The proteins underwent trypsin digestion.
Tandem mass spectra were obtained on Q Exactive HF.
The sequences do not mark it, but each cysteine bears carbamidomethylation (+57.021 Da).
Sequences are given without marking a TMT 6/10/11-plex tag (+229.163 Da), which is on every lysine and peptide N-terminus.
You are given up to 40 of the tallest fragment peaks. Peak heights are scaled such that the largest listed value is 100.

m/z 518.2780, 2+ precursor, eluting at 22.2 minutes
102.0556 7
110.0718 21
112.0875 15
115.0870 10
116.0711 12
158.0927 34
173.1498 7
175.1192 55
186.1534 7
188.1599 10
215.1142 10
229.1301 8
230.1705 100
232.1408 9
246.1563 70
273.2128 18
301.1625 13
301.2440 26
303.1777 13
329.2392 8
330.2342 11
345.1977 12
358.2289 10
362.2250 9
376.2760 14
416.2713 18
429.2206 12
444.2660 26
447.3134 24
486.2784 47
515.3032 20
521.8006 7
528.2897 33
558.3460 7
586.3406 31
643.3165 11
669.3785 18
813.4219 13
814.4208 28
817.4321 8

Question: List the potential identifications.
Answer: VDAAM[Oxidation]AGR
Match confidence: 99%
Not ruled out: none in contention

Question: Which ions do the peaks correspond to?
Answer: 175.1192 [y1] | 232.1408 [y2] | 303.1777 [y3] | 329.2392 [b1] | 444.2660 [b2] | 515.3032 [b3] | 586.3406 [b4] | 158.0927 [y1-NH3] | 215.1142 [y2-NH3] | 528.2897 [y6-CH4SO] | 643.3165 [y7-CH4SO] | 669.3785 [b5-CH4SO] | 301.2440 [a1] | 416.2713 [a2] | 558.3460 [a4] | 486.2784 [precursor-CH4SO^2+] | 112.0875 [imm R-NH3] | 230.1705 [cleaved tag]

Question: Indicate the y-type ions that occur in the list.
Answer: y1, y2 and y3.